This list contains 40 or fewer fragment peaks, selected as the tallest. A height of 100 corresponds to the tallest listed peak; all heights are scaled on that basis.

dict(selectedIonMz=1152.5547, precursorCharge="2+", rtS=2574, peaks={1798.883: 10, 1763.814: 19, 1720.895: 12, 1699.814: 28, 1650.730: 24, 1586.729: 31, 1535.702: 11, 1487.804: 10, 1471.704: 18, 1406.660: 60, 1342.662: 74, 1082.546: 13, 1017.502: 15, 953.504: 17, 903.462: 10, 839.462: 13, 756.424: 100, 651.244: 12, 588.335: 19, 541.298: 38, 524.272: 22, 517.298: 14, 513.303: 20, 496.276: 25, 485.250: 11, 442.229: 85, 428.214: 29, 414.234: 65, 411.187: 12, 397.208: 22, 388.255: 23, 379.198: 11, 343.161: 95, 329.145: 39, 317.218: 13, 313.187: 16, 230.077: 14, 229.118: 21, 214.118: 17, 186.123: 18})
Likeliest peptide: LDNVVIDEPYENM(+15.99)PAAEAGLK
Estimated confidence: 99%
Elemental formula: C100H158N24O36S | Monoisotopic mass: 2303.0991 Da | Matched intensity: 91% | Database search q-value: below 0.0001
Explained peaks: 186.123 -> NV-CO internal; 214.118 -> NV internal; 229.118 -> b2; 230.077 -> DN internal; 313.187 -> NVV internal; 317.218 -> y3; 329.145 -> DNV internal; 343.161 -> b3; 388.255 -> y4; 414.234 -> a4; 428.214 -> DNVV internal; 442.229 -> b4; 513.303 -> a5; 517.298 -> y5; 524.272 -> b5-NH3; 541.298 -> b5; 588.335 -> y6; 651.244 -> PYENM(+15.99) internal; 756.424 -> y8; 839.462 -> y9-CH4SO; 903.462 -> y9; 953.504 -> y10-CH4SO; 1017.502 -> y10; 1082.546 -> y11-CH4SO; 1342.662 -> y13-CH4SO; 1406.660 -> y13; 1471.704 -> y14-CH4SO; 1535.702 -> y14; 1586.729 -> y15-CH4SO; 1650.730 -> y15; 1699.814 -> y16-CH4SO; 1763.814 -> y16; 1798.883 -> y17-CH4SO

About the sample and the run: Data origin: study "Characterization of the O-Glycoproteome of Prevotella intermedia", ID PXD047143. The sample was obtained from Prevotella intermedia ATCC 25611 = DSM 20706. Sample conditions: strain: ATCC 25611. Protease: trypsin. The instrument used was Orbitrap Fusion Lumos.